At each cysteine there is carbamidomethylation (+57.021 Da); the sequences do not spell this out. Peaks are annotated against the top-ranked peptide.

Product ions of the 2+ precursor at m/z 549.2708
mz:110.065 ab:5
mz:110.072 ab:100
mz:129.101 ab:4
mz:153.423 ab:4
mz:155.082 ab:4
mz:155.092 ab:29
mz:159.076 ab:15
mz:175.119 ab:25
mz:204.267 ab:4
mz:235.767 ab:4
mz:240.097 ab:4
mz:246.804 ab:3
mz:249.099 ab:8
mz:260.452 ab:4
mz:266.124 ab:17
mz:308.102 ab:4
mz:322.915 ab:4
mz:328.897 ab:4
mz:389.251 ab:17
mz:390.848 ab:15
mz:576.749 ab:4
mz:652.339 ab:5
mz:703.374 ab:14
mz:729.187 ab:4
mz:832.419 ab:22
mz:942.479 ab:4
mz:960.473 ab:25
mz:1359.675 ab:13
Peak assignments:
m/z 110.072: H immonium
m/z 960.473: y8
m/z 175.119: y1
m/z 832.419: y7
m/z 389.251: y3
m/z 266.124: b2
m/z 703.374: y6
m/z 249.099: b2-NH3
Peptide: HQEAQDTIR (confidence 0.99)
Share of listed intensity explained: 63%
Cleavages seen: 5 of 8
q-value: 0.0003
Observed mass: 1096.527 Da

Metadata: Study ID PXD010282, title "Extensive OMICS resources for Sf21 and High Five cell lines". The study's record names Spodoptera frugiperda and Trichoplusia ni. Recorded for this sample: strain: Sf21; material: cells; extract: tryptic peptides, high pH reversed-phase prefractionated; method: MaxQuant Andromeda peak list, HCD FTMS. Protease used: trypsin. Processing: isotope clusters collapsed and converted to charge 1; other peaks left as measured.